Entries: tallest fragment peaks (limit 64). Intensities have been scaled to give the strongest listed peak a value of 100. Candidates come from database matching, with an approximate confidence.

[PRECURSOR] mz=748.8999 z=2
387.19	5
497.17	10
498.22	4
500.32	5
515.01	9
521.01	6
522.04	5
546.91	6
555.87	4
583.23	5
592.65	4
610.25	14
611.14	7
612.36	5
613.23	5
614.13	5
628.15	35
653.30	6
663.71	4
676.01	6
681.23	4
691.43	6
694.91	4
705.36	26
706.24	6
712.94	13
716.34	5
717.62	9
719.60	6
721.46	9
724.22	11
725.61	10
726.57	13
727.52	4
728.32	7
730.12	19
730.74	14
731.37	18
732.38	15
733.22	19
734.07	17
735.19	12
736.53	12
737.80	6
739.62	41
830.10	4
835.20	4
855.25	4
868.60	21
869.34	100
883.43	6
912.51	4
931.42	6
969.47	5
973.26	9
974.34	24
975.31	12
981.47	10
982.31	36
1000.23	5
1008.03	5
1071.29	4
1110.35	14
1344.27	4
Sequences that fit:
* GSELQLPFQAC(+57.02)LK(+6.02), firm
Molecular formula: C60[13C]6H107N17O20S; Calculated monoisotopic mass: 1495.7800 Da; Error: +3.5 ppm; Protein match: Pre-mRNA-processing-splicing factor 8 (Prpf8, Q99PV0); Taxon: Mus musculus; Precursor neutral mass: 1495.785 Da
Assignments:
869.34 → y7
739.62 → prec-H2O++
982.31 → y8
628.15 → b6
1110.35 → y9
610.25 → b6-H2O
497.17 → y4
515.01 → b5
387.19 → b4
1000.23 → b9
1071.29 → b10
855.25 → b8-NH3
555.87 → y9++

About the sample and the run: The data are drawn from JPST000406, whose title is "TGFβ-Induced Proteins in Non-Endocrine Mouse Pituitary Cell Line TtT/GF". Taxonomy: Mus musculus. The sample: strain: TtT/GF; material: cultured cells; silac mix: vehicle (light) and SB431542 TGFβ receptor I inhibitor (heavy); fraction: fraction 13. Peptides were generated by digestion with trypsin. Measurements were performed with LTQ Orbitrap as the instrument. Fragment m/z values are accurate only to about 0.5.